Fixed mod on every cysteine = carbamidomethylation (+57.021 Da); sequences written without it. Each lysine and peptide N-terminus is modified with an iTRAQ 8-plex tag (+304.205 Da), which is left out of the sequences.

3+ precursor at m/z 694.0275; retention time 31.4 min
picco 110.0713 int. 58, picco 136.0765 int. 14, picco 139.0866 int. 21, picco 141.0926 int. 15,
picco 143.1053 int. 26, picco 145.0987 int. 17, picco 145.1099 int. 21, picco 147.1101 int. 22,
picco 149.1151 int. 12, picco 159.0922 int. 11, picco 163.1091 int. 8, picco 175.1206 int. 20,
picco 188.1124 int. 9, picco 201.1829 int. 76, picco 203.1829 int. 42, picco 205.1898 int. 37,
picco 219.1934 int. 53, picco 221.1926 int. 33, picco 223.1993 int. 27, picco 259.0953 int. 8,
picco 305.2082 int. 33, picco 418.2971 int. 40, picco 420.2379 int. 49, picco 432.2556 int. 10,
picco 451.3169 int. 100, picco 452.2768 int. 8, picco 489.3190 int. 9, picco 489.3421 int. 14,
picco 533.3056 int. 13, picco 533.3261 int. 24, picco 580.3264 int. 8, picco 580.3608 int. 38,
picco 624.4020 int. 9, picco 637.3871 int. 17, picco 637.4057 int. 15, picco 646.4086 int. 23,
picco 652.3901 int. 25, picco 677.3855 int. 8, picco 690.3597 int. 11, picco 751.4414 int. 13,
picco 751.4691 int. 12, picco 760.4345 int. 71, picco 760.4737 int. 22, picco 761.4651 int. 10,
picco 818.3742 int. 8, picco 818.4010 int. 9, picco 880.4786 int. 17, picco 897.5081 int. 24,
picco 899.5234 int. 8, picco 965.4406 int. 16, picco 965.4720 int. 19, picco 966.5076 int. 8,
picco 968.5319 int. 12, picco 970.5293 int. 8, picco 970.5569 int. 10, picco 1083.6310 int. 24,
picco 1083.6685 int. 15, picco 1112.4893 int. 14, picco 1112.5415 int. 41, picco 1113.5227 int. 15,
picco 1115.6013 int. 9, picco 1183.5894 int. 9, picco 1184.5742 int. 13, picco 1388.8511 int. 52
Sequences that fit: {"DLLNHAFFQEETGVR": 0.99}
Formula: C86[13C]7H142N25[15N]O28 | Calculated monoisotopic mass: 2079.0692 Da | Explained intensity: 22% | Bonds covered: 9 of 14 | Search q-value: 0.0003 | Observed mass: 2079.061 Da
Annotated peaks:
mz,ion
110.07,imm H
175.12,y1
420.24,b1
432.26,y4
533.33,b2
646.41,b3
818.40,y7
880.48,b5-NH3
897.51,b5
965.47,y8
968.53,b6
1112.54,y9
1115.60,b7
1183.59,y10

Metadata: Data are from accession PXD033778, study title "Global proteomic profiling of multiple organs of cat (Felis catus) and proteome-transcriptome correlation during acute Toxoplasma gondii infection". The sample under study is from Felis catus. Conditions of this sample: time: 7 days post-infection. Protease used: trypsin. These spectra were measured on TripleTOF 5600.